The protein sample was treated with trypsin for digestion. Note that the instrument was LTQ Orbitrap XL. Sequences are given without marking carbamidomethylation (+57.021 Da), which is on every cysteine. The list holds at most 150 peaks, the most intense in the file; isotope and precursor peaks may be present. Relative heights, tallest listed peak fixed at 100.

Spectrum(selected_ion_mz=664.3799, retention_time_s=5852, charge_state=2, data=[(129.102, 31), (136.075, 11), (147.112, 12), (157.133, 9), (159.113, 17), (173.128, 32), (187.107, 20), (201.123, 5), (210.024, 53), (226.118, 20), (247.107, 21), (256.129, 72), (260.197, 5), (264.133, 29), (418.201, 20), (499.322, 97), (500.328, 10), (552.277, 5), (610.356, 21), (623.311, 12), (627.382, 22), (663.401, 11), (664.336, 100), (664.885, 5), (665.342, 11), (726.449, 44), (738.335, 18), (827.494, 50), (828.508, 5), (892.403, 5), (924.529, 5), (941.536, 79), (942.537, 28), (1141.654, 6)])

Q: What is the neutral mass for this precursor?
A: In daltons, 1326.745, from (m/z − 1.00728) × 2.

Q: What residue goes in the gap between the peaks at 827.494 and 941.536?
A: With a residue mass of 114.043, asparagine (N) matches the gap of 114.042.

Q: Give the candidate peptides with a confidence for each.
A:
  VSSLNTVQPAALK	0.99

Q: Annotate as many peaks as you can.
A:
ion	m/z
y1	147.112
y2	260.197
y5	499.322
y6	627.382
y7	726.449
y8	827.494
y9	941.536
y11	1141.654
b2	187.107
y1-H2O	129.102
y6-NH3	610.356
b3-H2O	256.129
a2	159.113
internal SL-CO	173.128
internal SL	201.123
internal QP	226.118
y5 iso1	500.328
y9 iso1	942.537

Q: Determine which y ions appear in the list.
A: y1, y2, y5, y6, y7, y8, y9 and y11.

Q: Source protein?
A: Flagellar motor switch protein FliG (fliG, Q88ET5), residues 167 to 179.